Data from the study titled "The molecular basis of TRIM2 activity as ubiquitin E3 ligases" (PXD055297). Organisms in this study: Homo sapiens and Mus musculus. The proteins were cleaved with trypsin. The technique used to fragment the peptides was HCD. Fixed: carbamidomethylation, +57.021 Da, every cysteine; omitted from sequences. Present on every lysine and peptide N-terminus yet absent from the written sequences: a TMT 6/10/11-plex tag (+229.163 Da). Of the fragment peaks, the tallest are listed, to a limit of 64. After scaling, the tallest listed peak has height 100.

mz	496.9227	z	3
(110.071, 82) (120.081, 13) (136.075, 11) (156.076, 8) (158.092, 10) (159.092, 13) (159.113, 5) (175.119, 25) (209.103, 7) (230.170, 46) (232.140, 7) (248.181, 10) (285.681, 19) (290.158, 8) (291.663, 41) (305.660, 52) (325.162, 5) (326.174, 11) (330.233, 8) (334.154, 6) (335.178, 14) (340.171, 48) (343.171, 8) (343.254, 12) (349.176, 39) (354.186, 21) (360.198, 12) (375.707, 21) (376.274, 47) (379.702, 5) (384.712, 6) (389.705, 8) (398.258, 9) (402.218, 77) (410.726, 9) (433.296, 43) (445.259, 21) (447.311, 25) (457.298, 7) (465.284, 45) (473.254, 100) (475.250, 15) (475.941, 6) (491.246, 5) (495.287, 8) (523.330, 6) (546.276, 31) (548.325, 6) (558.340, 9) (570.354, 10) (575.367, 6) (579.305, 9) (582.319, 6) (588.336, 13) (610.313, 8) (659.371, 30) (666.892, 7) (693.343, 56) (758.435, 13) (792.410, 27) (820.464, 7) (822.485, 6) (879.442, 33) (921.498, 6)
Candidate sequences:
1) GDAHSVFWQGR [near certain, 99%]
Mods: only the fixed ones
Theoretical neutral mass: 1487.7473 Da
Mass error: -0.7 ppm
Explained intensity: 58%
Bonds covered: 9 of 10
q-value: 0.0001
From protein: Guanine nucleotide exchange factor VAV3 (Vav3, Q9R0C8)
Location: 630-640
Organism: Mus musculus
Neutral mass: 1487.746 Da
Explained peaks:
mz,ion
175.119,y1
232.140,y2
360.198,y3
546.276,y4
693.343,y5
792.410,y6
879.442,y7
402.218,b2
473.254,b3
610.313,b4
305.660,b4²⁺
349.176,b5²⁺
158.092,y1-NH3
343.171,y3-NH3
340.171,b5-H2O²⁺
389.705,b6-H2O²⁺
445.259,a3
582.319,a4
491.246,prec-NH3³⁺
209.103,int. AH
334.154,int. FW
110.071,immonium H
120.081,immonium F
159.092,immonium W
230.170,cleaved tag